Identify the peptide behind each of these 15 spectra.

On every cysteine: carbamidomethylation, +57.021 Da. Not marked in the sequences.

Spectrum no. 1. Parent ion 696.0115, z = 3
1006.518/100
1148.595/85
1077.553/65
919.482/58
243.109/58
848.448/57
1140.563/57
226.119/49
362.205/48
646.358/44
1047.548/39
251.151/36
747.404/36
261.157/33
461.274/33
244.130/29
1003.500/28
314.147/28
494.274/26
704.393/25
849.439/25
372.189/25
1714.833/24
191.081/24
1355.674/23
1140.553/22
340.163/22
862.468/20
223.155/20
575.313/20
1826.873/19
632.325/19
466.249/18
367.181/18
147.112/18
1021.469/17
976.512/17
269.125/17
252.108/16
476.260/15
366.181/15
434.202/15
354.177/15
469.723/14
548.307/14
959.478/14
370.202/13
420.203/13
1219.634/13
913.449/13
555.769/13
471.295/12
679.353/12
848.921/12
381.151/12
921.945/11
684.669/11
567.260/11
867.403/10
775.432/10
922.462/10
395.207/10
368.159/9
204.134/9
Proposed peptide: DKQTEQHATAQTTANVTGGK
Confidence: confident, 99%
Peak identities:
m/z 147.112: y1+
m/z 204.134: y2+
m/z 261.157: y3+
m/z 362.205: y4+
m/z 461.274: y5+
m/z 575.313: y6+
m/z 646.358: y7+
m/z 747.404: y8+
m/z 848.448: y9+
m/z 976.512: y10+
m/z 1047.548: y11+
m/z 1148.595: y12+
m/z 1219.634: y13+
m/z 1714.833: y17+
m/z 921.945: y18++
m/z 244.130: b2+
m/z 372.189: b3+
m/z 867.403: b7+
m/z 434.202: b7++
m/z 469.723: b8++
m/z 555.769: b10++
m/z 913.449: b17++
m/z 959.478: y10-NH3+
m/z 848.921: y17-H2O++
m/z 226.119: b2-H2O+
m/z 354.177: b3-H2O+
m/z 1021.469: b9-H2O+

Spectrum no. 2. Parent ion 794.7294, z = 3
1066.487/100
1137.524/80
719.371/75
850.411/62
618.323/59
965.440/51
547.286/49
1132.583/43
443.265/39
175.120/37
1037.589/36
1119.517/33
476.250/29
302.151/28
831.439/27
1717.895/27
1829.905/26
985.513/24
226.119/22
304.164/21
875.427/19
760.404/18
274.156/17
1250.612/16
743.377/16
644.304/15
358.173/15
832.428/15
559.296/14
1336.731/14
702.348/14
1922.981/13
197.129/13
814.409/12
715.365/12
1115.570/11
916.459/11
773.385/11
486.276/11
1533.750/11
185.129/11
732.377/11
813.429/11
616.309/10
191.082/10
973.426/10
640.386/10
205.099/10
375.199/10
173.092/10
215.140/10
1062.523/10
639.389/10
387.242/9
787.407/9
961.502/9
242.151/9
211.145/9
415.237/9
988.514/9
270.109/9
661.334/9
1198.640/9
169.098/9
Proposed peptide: FGVTANAVAPGFIATDMTAATAER
Confidence: confident, 99%
Peak identities:
m/z 175.120: y1+
m/z 375.199: y3+
m/z 547.286: y5+
m/z 618.323: y6+
m/z 719.371: y7+
m/z 850.411: y8+
m/z 965.440: y9+
m/z 1066.487: y10+
m/z 1137.524: y11+
m/z 1250.612: y12+
m/z 205.099: b2+
m/z 304.164: b3+
m/z 476.250: b5+
m/z 661.334: b7+
m/z 760.404: b8+
m/z 831.439: b9+
m/z 985.513: b11+
m/z 1132.583: b12+
m/z 358.173: y3-NH3+
m/z 702.348: y7-NH3+
m/z 1119.517: y11-H2O+
m/z 1533.750: y15-H2O+
m/z 644.304: b7-NH3+
m/z 743.377: b8-NH3+
m/z 813.429: b9-H2O+
m/z 814.409: b9-NH3+
m/z 169.098: internal AP
m/z 173.092: internal TA
m/z 185.129: internal IA
m/z 226.119: internal APG
m/z 242.151: internal AVA
m/z 302.151: internal PGF
m/z 415.237: internal PGFI
m/z 486.276: internal PGFIA

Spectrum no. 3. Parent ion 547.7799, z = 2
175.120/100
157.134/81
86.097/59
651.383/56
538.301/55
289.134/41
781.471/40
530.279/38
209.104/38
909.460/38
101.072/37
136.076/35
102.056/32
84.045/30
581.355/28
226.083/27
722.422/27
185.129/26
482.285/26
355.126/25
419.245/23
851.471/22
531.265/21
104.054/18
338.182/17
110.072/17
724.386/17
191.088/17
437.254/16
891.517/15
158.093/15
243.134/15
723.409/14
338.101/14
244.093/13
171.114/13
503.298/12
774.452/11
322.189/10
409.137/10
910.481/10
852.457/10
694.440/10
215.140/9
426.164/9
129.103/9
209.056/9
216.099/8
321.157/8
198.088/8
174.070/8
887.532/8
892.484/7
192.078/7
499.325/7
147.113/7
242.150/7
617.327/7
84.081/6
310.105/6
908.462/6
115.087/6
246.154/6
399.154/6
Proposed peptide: ENEALTVYR
Confidence: confident, 99%
Peak identities:
m/z 175.120: y1+
m/z 338.182: y2+
m/z 437.254: y3+
m/z 538.301: y4+
m/z 651.383: y5+
m/z 722.422: y6+
m/z 851.471: y7+
m/z 244.093: b2+
m/z 158.093: y1-NH3+
m/z 321.157: y2-NH3+
m/z 226.083: b2-H2O+
m/z 355.126: b3-H2O+
m/z 426.164: b4-H2O+
m/z 102.056: a1+
m/z 216.099: a2+
m/z 84.045: imm(E-H2O)
m/z 86.097: imm(L/I)
m/z 136.076: imm(Y)

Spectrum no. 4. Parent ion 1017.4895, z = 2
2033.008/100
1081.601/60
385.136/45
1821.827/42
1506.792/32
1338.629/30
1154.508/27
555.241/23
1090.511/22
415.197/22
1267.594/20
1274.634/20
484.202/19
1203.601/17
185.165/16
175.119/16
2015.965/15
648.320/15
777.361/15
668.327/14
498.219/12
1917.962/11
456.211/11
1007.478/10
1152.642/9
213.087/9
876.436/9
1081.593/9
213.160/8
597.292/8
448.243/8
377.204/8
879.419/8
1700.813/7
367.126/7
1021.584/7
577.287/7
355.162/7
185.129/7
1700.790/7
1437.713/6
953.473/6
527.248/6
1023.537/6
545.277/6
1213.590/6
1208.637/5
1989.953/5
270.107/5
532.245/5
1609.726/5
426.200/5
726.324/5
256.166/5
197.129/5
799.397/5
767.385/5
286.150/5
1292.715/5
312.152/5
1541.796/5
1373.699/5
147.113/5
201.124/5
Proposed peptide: VLPDGDVAIM[Oxidation]MVEAEATEK
Confidence: probable, 90%
Alternative assignments: VLPDGDVAIMM[Oxidation]VEAEATEK, unlikely, 5%
The site of the modification is ambiguous.
Peak identities for the first candidate:
m/z 147.113: y1+
m/z 377.204: y3+
m/z 448.243: y4+
m/z 577.287: y5+
m/z 648.320: y6+
m/z 777.361: y7+
m/z 876.436: y8+
m/z 1007.478: y9+
m/z 1154.508: y10+
m/z 1267.594: y11+
m/z 1338.629: y12+
m/z 1437.713: y13+
m/z 1609.726: y15+
m/z 1821.827: y17+
m/z 213.160: b2+
m/z 597.292: b6+
m/z 767.385: b8+
m/z 1090.511: y10-CH4SO+
m/z 1203.601: y11-CH4SO+
m/z 1274.634: y12-CH4SO+
m/z 1373.699: y13-CH4SO+
m/z 185.165: a2+
m/z 270.107: internal PDG
m/z 385.136: internal PDGD
m/z 484.202: internal PDGDV
m/z 555.241: internal PDGDVA

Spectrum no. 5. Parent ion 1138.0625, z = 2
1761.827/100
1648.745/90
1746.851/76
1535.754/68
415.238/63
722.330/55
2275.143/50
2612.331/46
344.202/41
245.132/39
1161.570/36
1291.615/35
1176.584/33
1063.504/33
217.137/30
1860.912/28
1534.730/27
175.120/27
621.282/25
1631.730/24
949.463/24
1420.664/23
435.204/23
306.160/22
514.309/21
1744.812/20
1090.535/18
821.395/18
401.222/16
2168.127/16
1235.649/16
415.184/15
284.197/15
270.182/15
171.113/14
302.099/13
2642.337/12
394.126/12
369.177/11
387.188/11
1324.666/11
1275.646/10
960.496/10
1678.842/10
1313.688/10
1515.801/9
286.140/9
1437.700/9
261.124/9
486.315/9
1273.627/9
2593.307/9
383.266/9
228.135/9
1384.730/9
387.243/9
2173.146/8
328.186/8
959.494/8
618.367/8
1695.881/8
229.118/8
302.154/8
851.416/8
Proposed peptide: MIVAVLNNEDLNQVTWEMR
Confidence: confident, 99%
Peak identities:
m/z 175.120: y1+
m/z 306.160: y2+
m/z 435.204: y3+
m/z 621.282: y4+
m/z 722.330: y5+
m/z 821.395: y6+
m/z 949.463: y7+
m/z 1063.504: y8+
m/z 1176.584: y9+
m/z 1291.615: y10+
m/z 1420.664: y11+
m/z 1648.745: y13+
m/z 1761.827: y14+
m/z 1860.912: y15+
m/z 245.132: b2+
m/z 344.202: b3+
m/z 415.238: b4+
m/z 514.309: b5+
m/z 1631.730: y13-NH3+
m/z 1744.812: y14-NH3+
m/z 1437.700: b13-NH3+
m/z 217.137: a2+
m/z 387.243: a4+
m/z 486.315: a5+
m/z 2275.143: precursor+
m/z 171.113: internal VA
m/z 228.135: internal LN
m/z 229.118: internal DL
m/z 270.182: internal VAV
m/z 284.197: internal IVA
m/z 383.266: internal IVAV

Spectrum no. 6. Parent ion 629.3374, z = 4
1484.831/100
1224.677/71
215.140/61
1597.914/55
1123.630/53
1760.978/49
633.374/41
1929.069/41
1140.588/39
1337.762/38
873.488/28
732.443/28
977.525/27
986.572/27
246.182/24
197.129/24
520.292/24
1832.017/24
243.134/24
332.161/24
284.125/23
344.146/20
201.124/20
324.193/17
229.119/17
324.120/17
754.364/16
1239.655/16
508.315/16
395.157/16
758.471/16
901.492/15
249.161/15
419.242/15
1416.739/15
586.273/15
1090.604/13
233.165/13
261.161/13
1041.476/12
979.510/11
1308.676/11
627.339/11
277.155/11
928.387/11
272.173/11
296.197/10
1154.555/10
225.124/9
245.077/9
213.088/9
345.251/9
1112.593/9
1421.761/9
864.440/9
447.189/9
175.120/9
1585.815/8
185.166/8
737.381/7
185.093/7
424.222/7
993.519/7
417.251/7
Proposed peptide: ELVEDPAYIFLTHIDHLYVVK
Confidence: confident, 99%
Peak identities:
m/z 246.182: y2+
m/z 345.251: y3+
m/z 508.315: y4+
m/z 873.488: y7+
m/z 986.572: y8+
m/z 1123.630: y9+
m/z 1224.677: y10+
m/z 1337.762: y11+
m/z 1484.831: y12+
m/z 1597.914: y13+
m/z 1760.978: y14+
m/z 1832.017: y15+
m/z 1929.069: y16+
m/z 243.134: b2+
m/z 586.273: b5+
m/z 754.364: b7+
m/z 225.124: b2-H2O+
m/z 324.193: b3-H2O+
m/z 215.140: a2+
m/z 185.093: internal DP-CO
m/z 201.124: internal VE-CO
m/z 213.088: internal DP
m/z 229.119: internal VE
m/z 233.165: internal IF-CO
m/z 245.077: internal ED
m/z 249.161: internal YI-CO
m/z 261.161: internal IF
m/z 277.155: internal YI
m/z 284.125: internal DPA
m/z 332.161: internal PAY
m/z 344.146: internal VED
m/z 424.222: internal YIF
m/z 447.189: internal DPAY

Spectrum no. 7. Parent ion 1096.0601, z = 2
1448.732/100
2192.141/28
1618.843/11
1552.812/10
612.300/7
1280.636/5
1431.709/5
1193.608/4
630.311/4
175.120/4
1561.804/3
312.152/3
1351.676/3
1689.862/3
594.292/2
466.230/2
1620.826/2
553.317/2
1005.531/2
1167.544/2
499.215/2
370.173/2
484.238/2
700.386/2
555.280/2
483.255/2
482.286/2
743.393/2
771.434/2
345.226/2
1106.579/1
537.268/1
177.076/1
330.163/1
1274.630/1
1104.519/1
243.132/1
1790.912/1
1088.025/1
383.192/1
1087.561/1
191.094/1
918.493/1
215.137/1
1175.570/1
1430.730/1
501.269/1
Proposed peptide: ELSATAGLPASSTSFAFAHAVR
Confidence: confident, 99%
Peak identities:
m/z 175.120: y1+
m/z 345.226: y3+
m/z 482.286: y4+
m/z 553.317: y5+
m/z 700.386: y6+
m/z 771.434: y7+
m/z 918.493: y8+
m/z 1005.531: y9+
m/z 1106.579: y10+
m/z 1193.608: y11+
m/z 1280.636: y12+
m/z 1351.676: y13+
m/z 1448.732: y14+
m/z 1561.804: y15+
m/z 1618.843: y16+
m/z 1689.862: y17+
m/z 1790.912: y18+
m/z 243.132: b2+
m/z 330.163: b3+
m/z 630.311: b7+
m/z 743.393: b8+
m/z 1430.730: y14-H2O+
m/z 1431.709: y14-NH3+
m/z 312.152: b3-H2O+
m/z 383.192: b4-H2O+
m/z 484.238: b5-H2O+
m/z 555.280: b6-H2O+
m/z 612.300: b7-H2O+
m/z 215.137: a2+
m/z 1087.561: precursor-NH3++

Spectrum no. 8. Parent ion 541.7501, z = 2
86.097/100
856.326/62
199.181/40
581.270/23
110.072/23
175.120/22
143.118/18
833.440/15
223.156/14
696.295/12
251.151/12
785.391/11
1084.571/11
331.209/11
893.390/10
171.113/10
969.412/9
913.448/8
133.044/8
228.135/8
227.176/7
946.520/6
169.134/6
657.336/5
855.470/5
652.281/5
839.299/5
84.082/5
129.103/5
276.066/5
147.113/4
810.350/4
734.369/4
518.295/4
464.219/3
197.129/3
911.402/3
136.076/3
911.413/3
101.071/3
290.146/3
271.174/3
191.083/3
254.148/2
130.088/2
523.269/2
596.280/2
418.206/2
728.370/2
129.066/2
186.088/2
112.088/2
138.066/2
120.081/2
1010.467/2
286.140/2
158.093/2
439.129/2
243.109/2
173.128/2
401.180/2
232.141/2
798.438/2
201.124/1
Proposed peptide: IICDYQDR
Confidence: confident, 99%
Peak identities:
m/z 175.120: y1+
m/z 290.146: y2+
m/z 418.206: y3+
m/z 581.270: y4+
m/z 696.295: y5+
m/z 856.326: y6+
m/z 969.412: y7+
m/z 227.176: b2+
m/z 158.093: y1-NH3+
m/z 401.180: y3-NH3+
m/z 839.299: y6-NH3+
m/z 199.181: a2+
m/z 276.066: internal CD
m/z 439.129: internal CDY
m/z 86.097: imm(L/I)
m/z 101.071: imm(Q)
m/z 112.088: imm(R-NH3)
m/z 133.044: imm(C(cam))
m/z 136.076: imm(Y)

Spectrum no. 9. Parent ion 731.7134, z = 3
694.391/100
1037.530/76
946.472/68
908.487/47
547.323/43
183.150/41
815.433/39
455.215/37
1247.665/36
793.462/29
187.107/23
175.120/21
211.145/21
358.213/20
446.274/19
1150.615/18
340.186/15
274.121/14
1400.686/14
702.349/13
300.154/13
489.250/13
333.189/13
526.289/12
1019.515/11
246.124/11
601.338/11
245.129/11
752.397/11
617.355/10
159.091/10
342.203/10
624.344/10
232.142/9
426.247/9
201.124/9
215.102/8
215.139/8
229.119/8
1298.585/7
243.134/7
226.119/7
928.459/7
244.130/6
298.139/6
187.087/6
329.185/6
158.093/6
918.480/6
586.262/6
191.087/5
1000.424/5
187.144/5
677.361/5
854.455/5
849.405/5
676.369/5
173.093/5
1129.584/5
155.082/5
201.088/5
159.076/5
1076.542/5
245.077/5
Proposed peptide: DVDKPFLMPIEDVFTITGR
Confidence: confident, 99%
Peak identities:
m/z 175.120: y1+
m/z 232.142: y2+
m/z 333.189: y3+
m/z 446.274: y4+
m/z 547.323: y5+
m/z 694.391: y6+
m/z 793.462: y7+
m/z 908.487: y8+
m/z 1037.530: y9+
m/z 1150.615: y10+
m/z 1247.665: y11+
m/z 624.344: y11++
m/z 215.102: b2+
m/z 702.349: b6+
m/z 815.433: b7+
m/z 946.472: b8+
m/z 1400.686: b12+
m/z 158.093: y1-NH3+
m/z 677.361: y6-NH3+
m/z 1019.515: y9-H2O+
m/z 928.459: b8-H2O+
m/z 187.107: a2+
m/z 918.480: a8+
m/z 159.076: internal TG
m/z 183.150: internal PI-CO
m/z 187.144: internal TI-CO
m/z 211.145: internal PI
m/z 215.139: internal TI
m/z 243.134: internal IE
m/z 244.130: internal DK
m/z 245.077: internal ED
m/z 245.129: internal PF
m/z 340.186: internal PIE
m/z 358.213: internal PFL
m/z 455.215: internal PIED

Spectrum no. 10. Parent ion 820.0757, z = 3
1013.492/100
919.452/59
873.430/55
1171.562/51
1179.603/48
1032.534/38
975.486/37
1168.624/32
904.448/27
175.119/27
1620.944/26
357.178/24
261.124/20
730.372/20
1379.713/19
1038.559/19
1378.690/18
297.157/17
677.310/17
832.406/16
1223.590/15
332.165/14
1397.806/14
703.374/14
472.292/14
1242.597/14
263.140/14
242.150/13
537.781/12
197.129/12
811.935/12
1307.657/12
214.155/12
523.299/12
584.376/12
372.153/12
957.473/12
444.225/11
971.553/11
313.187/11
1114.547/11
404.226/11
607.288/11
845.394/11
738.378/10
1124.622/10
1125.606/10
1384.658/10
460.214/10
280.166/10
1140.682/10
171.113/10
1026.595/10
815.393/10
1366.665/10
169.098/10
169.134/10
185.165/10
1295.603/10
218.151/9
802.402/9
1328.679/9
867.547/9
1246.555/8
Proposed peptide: EM[Oxidation]LATLTGAAVAAAGTPADEEPISR
Confidence: probable, 90%
Peak identities:
m/z 175.119: y1+
m/z 472.292: y4+
m/z 730.372: y6+
m/z 845.394: y7+
m/z 1013.492: y9+
m/z 1114.547: y10+
m/z 1171.562: y11+
m/z 1242.597: y12+
m/z 1384.658: y14+
m/z 904.448: b9+
m/z 975.486: b10+
m/z 357.178: y6-NH3++
m/z 1366.665: y14-H2O+
m/z 372.153: b3-H2O+
m/z 815.393: b8-H2O+
m/z 957.473: b10-H2O+
m/z 242.150: internal AAV
m/z 313.187: internal AAVA
m/z 332.165: internal M[Oxidation]LA

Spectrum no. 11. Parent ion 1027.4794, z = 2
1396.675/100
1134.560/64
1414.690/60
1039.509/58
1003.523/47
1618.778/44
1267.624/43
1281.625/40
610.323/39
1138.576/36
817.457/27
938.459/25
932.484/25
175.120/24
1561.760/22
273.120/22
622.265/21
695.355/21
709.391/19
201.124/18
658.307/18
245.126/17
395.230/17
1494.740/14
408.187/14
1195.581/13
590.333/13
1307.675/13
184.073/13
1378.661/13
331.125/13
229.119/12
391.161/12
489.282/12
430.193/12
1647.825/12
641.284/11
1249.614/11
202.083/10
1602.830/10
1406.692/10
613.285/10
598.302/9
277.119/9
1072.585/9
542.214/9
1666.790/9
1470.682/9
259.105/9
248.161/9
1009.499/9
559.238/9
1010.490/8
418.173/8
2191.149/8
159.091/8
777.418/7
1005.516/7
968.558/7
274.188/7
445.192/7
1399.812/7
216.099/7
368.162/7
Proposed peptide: GSGAYGFFEVTNDVSQFTK
Confidence: confident, 99%
Peak identities:
m/z 248.161: y2+
m/z 395.230: y3+
m/z 610.323: y5+
m/z 709.391: y6+
m/z 938.459: y8+
m/z 1039.509: y9+
m/z 1138.576: y10+
m/z 1267.624: y11+
m/z 1414.690: y12+
m/z 1561.760: y13+
m/z 1618.778: y14+
m/z 202.083: b3+
m/z 273.120: b4+
m/z 1249.614: y11-H2O+
m/z 1396.675: y12-H2O+
m/z 184.073: b3-H2O+
m/z 418.173: b5-H2O+
m/z 622.265: b7-H2O+
m/z 245.126: a4+
m/z 201.124: internal VT
m/z 216.099: internal TN
m/z 229.119: internal EV
m/z 277.119: internal FE
m/z 331.125: internal TND
m/z 368.162: internal YGF
m/z 430.193: internal VTND

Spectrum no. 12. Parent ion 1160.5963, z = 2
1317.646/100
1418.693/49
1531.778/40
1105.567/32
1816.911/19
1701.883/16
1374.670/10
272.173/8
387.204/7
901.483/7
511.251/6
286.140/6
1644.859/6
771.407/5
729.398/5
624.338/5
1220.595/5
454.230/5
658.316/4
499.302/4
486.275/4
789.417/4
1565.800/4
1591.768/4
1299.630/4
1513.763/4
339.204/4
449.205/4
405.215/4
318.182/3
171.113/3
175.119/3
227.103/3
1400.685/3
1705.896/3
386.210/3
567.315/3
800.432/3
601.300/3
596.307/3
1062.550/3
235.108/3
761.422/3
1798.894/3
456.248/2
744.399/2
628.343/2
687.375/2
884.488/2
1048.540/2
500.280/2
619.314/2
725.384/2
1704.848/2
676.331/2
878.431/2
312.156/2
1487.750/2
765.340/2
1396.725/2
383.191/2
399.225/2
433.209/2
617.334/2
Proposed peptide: GIFSVDGLLTPDGFTATELNPR
Confidence: confident, 99%
Peak identities:
m/z 175.119: y1+
m/z 272.173: y2+
m/z 499.302: y4+
m/z 628.343: y5+
m/z 729.398: y6+
m/z 800.432: y7+
m/z 901.483: y8+
m/z 1048.540: y9+
m/z 1105.567: y10+
m/z 1220.595: y11+
m/z 1317.646: y12+
m/z 1418.693: y13+
m/z 1531.778: y14+
m/z 1644.859: y15+
m/z 1701.883: y16+
m/z 1816.911: y17+
m/z 171.113: b2+
m/z 318.182: b3+
m/z 405.215: b4+
m/z 619.314: b6+
m/z 676.331: b7+
m/z 789.417: b8+
m/z 1299.630: y12-H2O+
m/z 1400.685: y13-H2O+
m/z 1513.763: y14-H2O+
m/z 1798.894: y17-H2O+
m/z 387.204: b4-H2O+
m/z 486.275: b5-H2O+
m/z 601.300: b6-H2O+
m/z 658.316: b7-H2O+
m/z 771.407: b8-H2O+
m/z 884.488: b9-H2O+
m/z 761.422: a8+
m/z 235.108: internal FS
m/z 286.140: internal DGL
m/z 399.225: internal DGLL
m/z 449.205: internal FSVD
m/z 454.230: internal ELNP

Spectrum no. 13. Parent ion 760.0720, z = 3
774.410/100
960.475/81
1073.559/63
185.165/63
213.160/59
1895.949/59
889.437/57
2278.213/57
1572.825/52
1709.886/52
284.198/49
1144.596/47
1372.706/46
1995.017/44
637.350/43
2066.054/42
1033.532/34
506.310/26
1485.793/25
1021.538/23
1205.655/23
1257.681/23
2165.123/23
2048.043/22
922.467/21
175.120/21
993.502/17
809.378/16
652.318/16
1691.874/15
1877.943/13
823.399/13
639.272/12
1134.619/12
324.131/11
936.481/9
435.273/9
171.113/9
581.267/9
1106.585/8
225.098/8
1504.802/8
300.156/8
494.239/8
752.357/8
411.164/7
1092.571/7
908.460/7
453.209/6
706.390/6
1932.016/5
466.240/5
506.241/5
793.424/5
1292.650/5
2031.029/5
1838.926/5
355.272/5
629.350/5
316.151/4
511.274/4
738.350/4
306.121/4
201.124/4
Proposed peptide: IVAVGEHSIDLALADHMAFLR
Confidence: confident, 99%
Peak identities:
m/z 175.120: y1+
m/z 435.273: y3+
m/z 506.310: y4+
m/z 637.350: y5+
m/z 774.410: y6+
m/z 889.437: y7+
m/z 960.475: y8+
m/z 1073.559: y9+
m/z 1144.596: y10+
m/z 1257.681: y11+
m/z 629.350: y11++
m/z 1372.706: y12+
m/z 1485.793: y13+
m/z 1572.825: y14+
m/z 1709.886: y15+
m/z 1838.926: y16+
m/z 1895.949: y17+
m/z 1995.017: y18+
m/z 2066.054: y19+
m/z 1033.532: y19++
m/z 2165.123: y20+
m/z 213.160: b2+
m/z 284.198: b3+
m/z 706.390: b7+
m/z 793.424: b8+
m/z 1021.538: b10+
m/z 511.274: b10++
m/z 1134.619: b11+
m/z 1205.655: b12+
m/z 1504.802: b15+
m/z 922.467: b18++
m/z 1691.874: y15-H2O+
m/z 1877.943: y17-H2O+
m/z 2048.043: y19-H2O+
m/z 185.165: a2+
m/z 2278.213: precursor+
m/z 171.113: internal VA
m/z 201.124: internal SI
m/z 225.098: internal HS
m/z 300.156: internal DLA
m/z 306.121: internal GEH-H2O
m/z 316.151: internal SID
m/z 324.131: internal GEH
m/z 411.164: internal GEHS
m/z 453.209: internal HSID

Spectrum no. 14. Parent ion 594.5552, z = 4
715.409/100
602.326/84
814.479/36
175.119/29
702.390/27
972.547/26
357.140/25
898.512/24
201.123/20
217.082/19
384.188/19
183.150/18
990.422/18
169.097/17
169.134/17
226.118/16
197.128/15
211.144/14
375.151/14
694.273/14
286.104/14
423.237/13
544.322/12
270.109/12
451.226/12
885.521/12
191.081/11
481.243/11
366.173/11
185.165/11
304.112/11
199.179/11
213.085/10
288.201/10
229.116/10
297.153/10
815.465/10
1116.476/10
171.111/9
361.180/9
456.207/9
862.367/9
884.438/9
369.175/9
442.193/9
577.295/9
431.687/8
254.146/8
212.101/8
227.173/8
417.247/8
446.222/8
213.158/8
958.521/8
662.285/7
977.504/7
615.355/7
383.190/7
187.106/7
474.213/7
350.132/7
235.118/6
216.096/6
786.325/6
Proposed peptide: ENTPQTDLQPAGPGAPVWVELR
Confidence: probable, 90%
Peak identities:
m/z 175.119: y1+
m/z 288.201: y2+
m/z 417.247: y3+
m/z 702.390: y5+
m/z 898.512: y7+
m/z 442.193: b4+
m/z 786.325: b7+
m/z 958.521: y18-H2O++
m/z 216.096: a2+

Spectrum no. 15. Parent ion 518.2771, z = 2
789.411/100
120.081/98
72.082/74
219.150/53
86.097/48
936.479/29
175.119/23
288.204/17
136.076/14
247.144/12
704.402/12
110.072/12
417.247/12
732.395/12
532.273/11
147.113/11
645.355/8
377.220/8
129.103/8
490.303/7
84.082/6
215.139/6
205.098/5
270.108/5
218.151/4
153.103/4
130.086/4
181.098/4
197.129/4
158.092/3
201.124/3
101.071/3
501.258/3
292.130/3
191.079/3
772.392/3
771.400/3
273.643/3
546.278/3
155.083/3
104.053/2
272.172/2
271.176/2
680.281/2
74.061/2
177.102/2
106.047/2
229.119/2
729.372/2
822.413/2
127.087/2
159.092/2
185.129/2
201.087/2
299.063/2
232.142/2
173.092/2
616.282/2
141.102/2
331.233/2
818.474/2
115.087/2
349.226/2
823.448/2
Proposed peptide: VFGSLDELR
Confidence: confident, 99%
Peak identities:
m/z 175.119: y1+
m/z 288.204: y2+
m/z 417.247: y3+
m/z 532.273: y4+
m/z 645.355: y5+
m/z 732.395: y6+
m/z 789.411: y7+
m/z 936.479: y8+
m/z 247.144: b2+
m/z 158.092: y1-NH3+
m/z 271.176: y2-NH3+
m/z 771.400: y7-H2O+
m/z 772.392: y7-NH3+
m/z 219.150: a2+
m/z 177.102: internal FG-CO
m/z 201.124: internal SL
m/z 205.098: internal FG
m/z 229.119: internal LD
m/z 292.130: internal FGS
m/z 72.082: imm(V)
m/z 86.097: imm(L/I)
m/z 120.081: imm(F)

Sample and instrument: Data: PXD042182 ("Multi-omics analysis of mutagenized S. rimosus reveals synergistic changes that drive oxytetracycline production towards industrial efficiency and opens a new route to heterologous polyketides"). organism=Streptomyces rimosus subsp. rimosus. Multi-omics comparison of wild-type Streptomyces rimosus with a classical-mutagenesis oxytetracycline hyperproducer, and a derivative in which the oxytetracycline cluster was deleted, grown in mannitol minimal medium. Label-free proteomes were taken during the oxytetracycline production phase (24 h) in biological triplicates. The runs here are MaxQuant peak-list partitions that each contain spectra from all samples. Cleavage enzyme: trypsin. Instrument used: Q Exactive HF. Note that fragments of known charge are reported as if singly charged.